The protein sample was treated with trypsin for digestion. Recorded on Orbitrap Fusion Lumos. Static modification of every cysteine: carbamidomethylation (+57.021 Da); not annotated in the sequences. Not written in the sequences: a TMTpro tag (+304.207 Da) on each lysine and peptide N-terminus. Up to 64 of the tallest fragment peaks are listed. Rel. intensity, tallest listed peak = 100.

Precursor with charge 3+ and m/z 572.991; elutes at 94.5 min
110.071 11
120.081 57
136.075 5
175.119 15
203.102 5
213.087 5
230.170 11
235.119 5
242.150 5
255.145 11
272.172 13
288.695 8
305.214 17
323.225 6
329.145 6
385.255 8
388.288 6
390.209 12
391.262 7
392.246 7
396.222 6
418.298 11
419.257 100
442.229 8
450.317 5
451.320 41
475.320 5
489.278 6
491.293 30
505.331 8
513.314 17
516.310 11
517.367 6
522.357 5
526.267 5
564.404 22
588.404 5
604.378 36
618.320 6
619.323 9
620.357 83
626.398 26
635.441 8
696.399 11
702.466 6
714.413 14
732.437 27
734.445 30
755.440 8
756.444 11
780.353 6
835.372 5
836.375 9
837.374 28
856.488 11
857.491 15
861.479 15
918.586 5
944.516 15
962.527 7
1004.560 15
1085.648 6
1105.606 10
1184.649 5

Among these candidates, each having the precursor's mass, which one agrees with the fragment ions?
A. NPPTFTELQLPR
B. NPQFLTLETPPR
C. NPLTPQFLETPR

Option: A; peptide: NPPTFTELQLPR.

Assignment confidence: 0.99
Explained peaks:
* 120.08 = Imm-F
* 175.12 = y1
* 255.15 = y2-NH3
* 272.17 = y2
* 305.21 = cleaved tag
* 385.26 = y3
* 391.26 = a1
* 419.26 = b1
* 513.31 = y4
* 516.31 = b2
* 626.40 = y5
* 696.40 = b4-H2O
* 714.41 = b4
* 755.44 = y6
* 856.49 = y7
* 861.48 = b5
* 944.52 = b6-H2O
* 962.53 = b6
Probably mixed in: SLDLFGCEVTNR (3+, m/z 572.30): y3 390.21, y4 489.28, b2 505.33, y5 618.32, b3 620.36, y7 835.37